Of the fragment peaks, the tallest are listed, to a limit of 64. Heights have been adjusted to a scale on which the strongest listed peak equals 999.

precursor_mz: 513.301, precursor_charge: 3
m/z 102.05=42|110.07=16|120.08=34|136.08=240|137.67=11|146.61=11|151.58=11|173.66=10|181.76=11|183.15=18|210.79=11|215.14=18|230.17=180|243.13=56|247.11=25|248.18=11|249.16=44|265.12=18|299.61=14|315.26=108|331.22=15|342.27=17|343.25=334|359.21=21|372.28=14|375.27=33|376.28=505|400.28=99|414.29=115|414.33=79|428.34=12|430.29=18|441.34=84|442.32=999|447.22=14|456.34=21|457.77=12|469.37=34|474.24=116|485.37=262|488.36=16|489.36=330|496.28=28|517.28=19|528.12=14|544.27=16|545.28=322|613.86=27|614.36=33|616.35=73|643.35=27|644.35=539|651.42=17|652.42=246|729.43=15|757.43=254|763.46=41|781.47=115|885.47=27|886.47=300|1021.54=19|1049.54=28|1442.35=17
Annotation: 376.28: y1+ +K[+229.1629] | 489.36: y2+ +L | 652.42: y3+ +Y | 781.47: y4+ +E | 359.21: b1+ +[+229.1629]-E | 474.24: b2+ +D | 545.28: b3+ +A | 644.35: b4+ +V | 757.43: b5+ +L | 886.47: b6+ +E | 1049.54: b7+ +Y | 763.46: y4-H2O+ | 331.22: a1+ | 517.28: a3+ | 616.35: a4+ | 729.43: a5+ | 1021.54: a7+ | 215.14: int. LE-CO | 243.13: int. LE | 102.05: Imm-E | 136.08: Imm-Y | 230.17: whole tag
Proposed sequence: [+229.1629]-EDAVLEYLK[+229.1629]
Confidence: firm
Molecular formula: C65[13C]8H118N12[15N]2O21
Monoisotopic mass: 1536.8805 Da
Intensity explained: 56%
Bonds covered: 8 of 8
Precursor neutral mass: 1536.881 Da
Order not fixed by the main ion series: none

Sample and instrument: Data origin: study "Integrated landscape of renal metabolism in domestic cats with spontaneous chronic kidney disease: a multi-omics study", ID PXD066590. The sample was sourced from Felis catus. Sample conditions: material: kidney medulla. The proteins underwent trypsin digestion. The instrument was Orbitrap Fusion Lumos.